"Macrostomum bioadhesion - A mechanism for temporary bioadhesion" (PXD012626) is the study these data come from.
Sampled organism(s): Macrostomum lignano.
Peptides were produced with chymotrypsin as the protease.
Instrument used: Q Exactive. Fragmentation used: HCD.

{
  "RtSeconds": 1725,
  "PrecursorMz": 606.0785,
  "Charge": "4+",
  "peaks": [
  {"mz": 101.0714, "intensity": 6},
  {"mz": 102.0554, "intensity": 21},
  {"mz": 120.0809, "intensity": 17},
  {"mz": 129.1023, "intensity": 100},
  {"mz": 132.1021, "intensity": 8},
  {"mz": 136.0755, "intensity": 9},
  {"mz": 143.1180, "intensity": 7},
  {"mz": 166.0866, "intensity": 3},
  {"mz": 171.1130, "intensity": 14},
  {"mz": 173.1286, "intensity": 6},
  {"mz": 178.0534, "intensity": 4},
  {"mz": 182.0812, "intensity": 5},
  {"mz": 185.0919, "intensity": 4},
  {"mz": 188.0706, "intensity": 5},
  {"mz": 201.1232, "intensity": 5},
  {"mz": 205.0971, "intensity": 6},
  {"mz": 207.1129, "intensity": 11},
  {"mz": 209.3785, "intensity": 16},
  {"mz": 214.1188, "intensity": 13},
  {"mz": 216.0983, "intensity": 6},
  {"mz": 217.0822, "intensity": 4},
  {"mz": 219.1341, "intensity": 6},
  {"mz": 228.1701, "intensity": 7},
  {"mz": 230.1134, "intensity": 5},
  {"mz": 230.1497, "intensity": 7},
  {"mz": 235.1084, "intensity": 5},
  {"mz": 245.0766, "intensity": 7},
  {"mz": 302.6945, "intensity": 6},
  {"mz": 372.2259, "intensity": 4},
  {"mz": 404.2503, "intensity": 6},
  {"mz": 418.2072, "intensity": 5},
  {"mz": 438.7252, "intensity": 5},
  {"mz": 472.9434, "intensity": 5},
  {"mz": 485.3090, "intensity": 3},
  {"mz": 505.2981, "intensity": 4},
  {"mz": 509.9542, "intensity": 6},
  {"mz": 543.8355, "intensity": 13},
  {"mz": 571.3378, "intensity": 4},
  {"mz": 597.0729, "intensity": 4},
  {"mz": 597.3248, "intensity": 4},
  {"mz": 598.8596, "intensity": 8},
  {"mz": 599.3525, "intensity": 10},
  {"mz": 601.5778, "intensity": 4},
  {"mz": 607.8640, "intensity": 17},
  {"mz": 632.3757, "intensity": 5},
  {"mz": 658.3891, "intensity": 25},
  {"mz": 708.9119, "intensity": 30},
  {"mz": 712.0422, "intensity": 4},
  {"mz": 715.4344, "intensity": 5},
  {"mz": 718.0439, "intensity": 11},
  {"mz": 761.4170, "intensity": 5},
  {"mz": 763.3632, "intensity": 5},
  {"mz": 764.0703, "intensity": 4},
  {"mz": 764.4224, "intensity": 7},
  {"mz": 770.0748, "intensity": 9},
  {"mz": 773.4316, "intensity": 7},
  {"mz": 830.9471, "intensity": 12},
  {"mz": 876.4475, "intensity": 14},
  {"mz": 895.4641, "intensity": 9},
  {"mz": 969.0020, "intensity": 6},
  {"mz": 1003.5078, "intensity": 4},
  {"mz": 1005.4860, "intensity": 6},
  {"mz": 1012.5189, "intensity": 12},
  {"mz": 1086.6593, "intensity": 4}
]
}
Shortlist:
1. LGVKSFEDETTQSKRPITKGSL, 0.99
Modifications: none | Elemental formula: C105H177N29O36 | Calculated monoisotopic mass: 2420.2911 Da | Error: -2.6 ppm | Share of listed intensity explained: 65% | Cleavages seen: 17 of 21 | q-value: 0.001 | Measured neutral mass: 2420.285 Da | Order not shown by the fragments: S13-R15, P16-I17, K19-G20
Assigned peaks: y1 = 132.1021, y2 = 219.1341, y4 = 404.2503, y5 = 505.2981, y7 = 715.4344, y10 = 1086.6593, y10^2 = 543.8355, y11^2 = 607.8640, y12^2 = 658.3891, y13^2 = 708.9119, y13^3 = 472.9434, y14^2 = 773.4316, y15^2 = 830.9471, y16^2 = 895.4641, y17^2 = 969.0020, y18^2 = 1012.5189, y19^3 = 718.0439, y21^3 = 770.0748, b2 = 171.1130, b5 = 485.3090, b6 = 632.3757, b7 = 761.4170, b8 = 876.4475, b8^2 = 438.7252, b9 = 1005.4860, b21^3 = 764.0703, y2-H2O = 201.1232, y11-H2O^2 = 598.8596, y11-NH3^2 = 599.3525, y14-H2O^2 = 764.4224, y18-H2O^2 = 1003.5078, a2 = 143.1180, p-H2O^4 = 601.5778, internal SF-CO = 207.1129, internal QS = 216.0983, internal ED-CO = 217.0822, internal VK = 228.1701, internal TQ = 230.1134, internal TK = 230.1497, internal SF = 235.1084, internal ED = 245.0766, internal GVKS = 372.2259, immonium Q = 101.0714, immonium E = 102.0554, immonium F = 120.0809